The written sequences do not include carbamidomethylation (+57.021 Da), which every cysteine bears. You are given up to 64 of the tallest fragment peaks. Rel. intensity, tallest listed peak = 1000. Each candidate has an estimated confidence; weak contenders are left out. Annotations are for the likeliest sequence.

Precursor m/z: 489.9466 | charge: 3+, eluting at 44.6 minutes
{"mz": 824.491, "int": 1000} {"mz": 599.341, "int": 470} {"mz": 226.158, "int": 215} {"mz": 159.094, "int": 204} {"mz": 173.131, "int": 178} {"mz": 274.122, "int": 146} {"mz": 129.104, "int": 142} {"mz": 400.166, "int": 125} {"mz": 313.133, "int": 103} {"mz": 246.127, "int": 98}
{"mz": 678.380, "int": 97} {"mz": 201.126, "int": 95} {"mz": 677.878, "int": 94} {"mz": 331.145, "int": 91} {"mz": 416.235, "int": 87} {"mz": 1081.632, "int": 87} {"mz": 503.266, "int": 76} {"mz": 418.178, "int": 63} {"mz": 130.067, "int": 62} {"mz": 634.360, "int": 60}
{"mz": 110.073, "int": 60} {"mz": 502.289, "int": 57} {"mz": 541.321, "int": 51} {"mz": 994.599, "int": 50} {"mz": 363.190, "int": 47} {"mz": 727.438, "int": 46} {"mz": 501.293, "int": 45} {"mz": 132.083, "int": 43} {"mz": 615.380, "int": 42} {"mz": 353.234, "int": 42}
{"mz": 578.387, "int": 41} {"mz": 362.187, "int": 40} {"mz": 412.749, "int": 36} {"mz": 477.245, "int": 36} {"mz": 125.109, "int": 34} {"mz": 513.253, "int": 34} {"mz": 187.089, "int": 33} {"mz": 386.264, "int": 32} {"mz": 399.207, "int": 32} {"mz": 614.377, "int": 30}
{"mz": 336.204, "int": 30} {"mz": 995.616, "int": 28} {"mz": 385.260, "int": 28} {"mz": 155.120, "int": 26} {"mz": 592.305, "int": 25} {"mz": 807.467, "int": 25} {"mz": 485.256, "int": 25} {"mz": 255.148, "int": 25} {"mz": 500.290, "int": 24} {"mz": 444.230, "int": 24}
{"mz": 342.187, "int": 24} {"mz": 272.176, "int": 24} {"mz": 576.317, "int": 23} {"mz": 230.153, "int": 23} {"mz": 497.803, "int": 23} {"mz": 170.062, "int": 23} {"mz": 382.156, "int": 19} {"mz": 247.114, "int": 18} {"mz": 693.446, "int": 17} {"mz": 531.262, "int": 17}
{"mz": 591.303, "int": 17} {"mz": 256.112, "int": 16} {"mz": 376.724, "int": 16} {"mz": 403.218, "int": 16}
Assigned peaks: [(824.491, "y7"), (599.341, "y5"), (226.158, "int PK"), (159.094, "immonium W"), (173.131, "a2"), (274.122, "int SW"), (313.133, "int WSG-H2O"), (246.127, "int SW-CO"), (678.380, "y12^2 iso1"), (201.126, "b2"), (677.878, "y12^2"), (331.145, "int WSG"), (1081.632, "y10"), (503.266, "a5"), (418.178, "int SWSG"), (634.360, "y11^2"), (502.289, "y4"), (541.321, "y10^2"), (994.599, "y9"), (727.438, "y6"), (353.234, "int PVR"), (578.387, "int PKPVR"), (412.749, "y7^2"), (513.253, "b5-H2O"), (807.467, "y7-NH3"), (485.256, "y4-NH3"), (444.230, "int WSGI"), (497.803, "y9^2"), (247.114, "y2"), (531.262, "b5"), (256.112, "int SW-H2O"), (403.218, "y3")]
ID: LSWSGIPKPVRPM
Confidence: firm
Other contenders: none found
Chemical formula: C68H110N18O16S
Theoretical neutral mass: 1466.8068 Da
Precursor error: +7.6 ppm
Explained intensity: 74%
Species: Homo sapiens
Measured neutral mass: 1466.818 Da
Order not fixed by the main ion series: P12-M13

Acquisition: Sample origin: Homo sapiens. Fragment ions were generated by HCD.